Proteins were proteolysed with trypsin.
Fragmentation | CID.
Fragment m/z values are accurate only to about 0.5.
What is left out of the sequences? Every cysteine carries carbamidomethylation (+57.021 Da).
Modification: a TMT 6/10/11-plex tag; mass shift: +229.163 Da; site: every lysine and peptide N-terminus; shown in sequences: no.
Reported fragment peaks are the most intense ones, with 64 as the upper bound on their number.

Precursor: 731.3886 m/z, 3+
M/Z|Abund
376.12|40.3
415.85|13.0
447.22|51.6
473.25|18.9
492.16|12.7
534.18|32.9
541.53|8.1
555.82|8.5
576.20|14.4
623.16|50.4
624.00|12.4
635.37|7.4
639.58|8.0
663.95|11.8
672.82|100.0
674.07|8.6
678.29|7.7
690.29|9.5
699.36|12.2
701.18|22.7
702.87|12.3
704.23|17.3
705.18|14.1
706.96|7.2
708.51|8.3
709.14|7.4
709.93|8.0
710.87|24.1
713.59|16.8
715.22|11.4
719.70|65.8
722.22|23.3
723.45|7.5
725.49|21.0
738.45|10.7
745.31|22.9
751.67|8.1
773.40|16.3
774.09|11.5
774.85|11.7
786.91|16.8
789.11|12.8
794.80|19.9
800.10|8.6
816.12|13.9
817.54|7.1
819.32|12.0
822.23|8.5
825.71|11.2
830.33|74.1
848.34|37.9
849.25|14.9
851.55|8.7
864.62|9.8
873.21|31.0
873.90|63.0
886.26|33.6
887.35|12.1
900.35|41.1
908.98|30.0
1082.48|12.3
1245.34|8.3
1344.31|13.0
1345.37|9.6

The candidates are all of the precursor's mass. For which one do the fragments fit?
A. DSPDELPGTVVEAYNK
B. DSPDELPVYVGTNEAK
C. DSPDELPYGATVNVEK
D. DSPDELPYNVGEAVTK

B (DSPDELPVYVGTNEAK). How many b and y ions match? 5 for A, 13 for B, 6 for C and 6 for D.

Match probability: 99%
Peak identities: b10^2 672.82, y6-H2O 830.33, b14^2 873.90, y2 447.22, b9^2 623.16, y1 376.12, y6 848.34, b6 886.26, b15^2 908.98, y11^2 710.87, parent-H2O^3 725.49, y6 M+1 849.25, y3 576.20, b8 1082.48, b6 M+1 887.35, b10-H2O^2 663.95, y12^2 774.85, y4 690.29, y8^2 555.82, b12^2 751.67, b8^2 541.53